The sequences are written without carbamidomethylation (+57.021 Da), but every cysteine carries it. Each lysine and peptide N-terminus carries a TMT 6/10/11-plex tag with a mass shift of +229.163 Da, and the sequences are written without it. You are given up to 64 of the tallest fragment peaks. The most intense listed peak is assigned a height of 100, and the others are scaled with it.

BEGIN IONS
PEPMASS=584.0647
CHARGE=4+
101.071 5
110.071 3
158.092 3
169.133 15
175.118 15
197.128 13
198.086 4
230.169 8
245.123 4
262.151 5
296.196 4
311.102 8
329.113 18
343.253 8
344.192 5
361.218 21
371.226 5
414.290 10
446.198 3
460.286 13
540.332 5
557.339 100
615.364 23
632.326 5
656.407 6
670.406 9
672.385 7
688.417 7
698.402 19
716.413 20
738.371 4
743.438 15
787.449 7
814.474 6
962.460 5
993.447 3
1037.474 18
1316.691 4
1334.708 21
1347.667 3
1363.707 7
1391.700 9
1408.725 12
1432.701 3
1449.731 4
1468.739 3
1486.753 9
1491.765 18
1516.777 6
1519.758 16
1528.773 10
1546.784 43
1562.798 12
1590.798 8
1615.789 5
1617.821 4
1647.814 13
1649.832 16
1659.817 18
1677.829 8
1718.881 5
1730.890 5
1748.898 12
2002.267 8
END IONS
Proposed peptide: LASGGTAPDILQQASVPVVSR plus a calcium ion in place of two protons (+37.947 Da), site not determined (prob. 90%)
From protein: Uncharacterized protein (NEMVEDRAFT_v1g170524, A7SGX2); Location: 197-217; Species: Nematostella vectensis
Assigned peaks:
y1 +R	175.118
y2 +S	262.151
y3 +V	361.218
y4 +V	460.286
y5 +P	557.339
y6 +V	656.407
y7 +S	743.438
y8 +A	814.474
y13	1449.731
y14 +P	1546.784
y15 +A	1617.821
y16 +T	1718.881
b1 +L	343.253
b2 +A	414.290
b5 +SGG	615.364
b6 +T	716.413
b7 +A	787.449
b9 +PD(ca)	1037.474
b12 +ILQ	1391.700
b13 +Q	1519.758
b14 +A	1590.798
b15 +S	1677.829
y1-NH3	158.092
y2-NH3	245.123
y3-NH3	344.192
y13-NH3	1432.701
y14-H2O	1528.773
b4-H2O	540.332
b6-H2O	698.402
b15-H2O	1659.817
a6	688.417
a12	1363.707
a13	1491.765
a14	1562.798
a15	1649.832
internal VP-CO	169.133
internal VP	197.128
internal VPV	296.196
immonium Q	101.071
tag ion	230.169

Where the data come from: Source organism: Nematostella vectensis. Experimental condition: material: decellularized mesoglea (extracellular matrix). Cleavage enzyme: trypsin. Recorded on Q Exactive.